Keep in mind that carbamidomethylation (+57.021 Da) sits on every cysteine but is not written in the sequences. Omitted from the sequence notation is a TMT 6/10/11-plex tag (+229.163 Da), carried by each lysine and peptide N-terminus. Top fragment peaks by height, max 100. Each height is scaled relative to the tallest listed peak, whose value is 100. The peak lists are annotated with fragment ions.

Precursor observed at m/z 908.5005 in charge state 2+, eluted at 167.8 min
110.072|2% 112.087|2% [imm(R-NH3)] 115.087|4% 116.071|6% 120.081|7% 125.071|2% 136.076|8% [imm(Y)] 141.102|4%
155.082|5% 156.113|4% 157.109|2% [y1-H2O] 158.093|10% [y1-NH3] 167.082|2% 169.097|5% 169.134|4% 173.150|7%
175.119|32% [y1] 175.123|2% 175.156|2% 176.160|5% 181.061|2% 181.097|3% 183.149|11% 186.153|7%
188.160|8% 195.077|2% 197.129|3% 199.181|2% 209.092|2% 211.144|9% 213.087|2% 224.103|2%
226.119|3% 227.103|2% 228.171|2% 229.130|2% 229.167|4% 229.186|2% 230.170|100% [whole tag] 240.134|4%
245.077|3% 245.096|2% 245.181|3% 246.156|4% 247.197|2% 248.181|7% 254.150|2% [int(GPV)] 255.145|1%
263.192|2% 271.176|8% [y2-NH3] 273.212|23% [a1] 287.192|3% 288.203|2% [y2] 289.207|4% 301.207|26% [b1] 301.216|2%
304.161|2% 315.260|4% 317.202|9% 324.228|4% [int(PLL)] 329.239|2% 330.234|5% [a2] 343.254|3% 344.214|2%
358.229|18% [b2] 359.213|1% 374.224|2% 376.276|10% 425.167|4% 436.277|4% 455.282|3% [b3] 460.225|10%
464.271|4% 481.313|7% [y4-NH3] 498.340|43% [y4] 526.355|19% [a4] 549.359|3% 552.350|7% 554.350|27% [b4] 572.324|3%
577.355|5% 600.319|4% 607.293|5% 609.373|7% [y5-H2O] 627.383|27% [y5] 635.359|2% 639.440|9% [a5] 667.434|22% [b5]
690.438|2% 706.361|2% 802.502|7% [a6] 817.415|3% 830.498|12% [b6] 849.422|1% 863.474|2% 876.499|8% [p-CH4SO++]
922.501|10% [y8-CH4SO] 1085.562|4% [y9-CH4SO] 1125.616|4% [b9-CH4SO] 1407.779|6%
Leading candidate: AGPVLYPM(ox)DEPLLR (prob. 99%)
Modified residues: oxidation on M8
Elemental formula: C80[13C]4H135N18[15N]O23S
Calculated mass: 1814.9803 Da
Mass error: +3.4 ppm
Bonds covered: 10 of 13
Protein: Bromo domain-containing protein (EMIHUDRAFT_441505, R1DFC2)
Organism: Emiliania huxleyi
Precursor neutral mass: 1814.986 Da
Order not shown by the fragments: P7-D9, P11-L12

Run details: Species: Emiliania huxleyi. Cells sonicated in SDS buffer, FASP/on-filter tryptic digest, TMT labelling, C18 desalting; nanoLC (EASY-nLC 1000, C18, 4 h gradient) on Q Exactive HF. The protein sample was treated with trypsin for digestion. Measured on Q Exactive HF (HCD).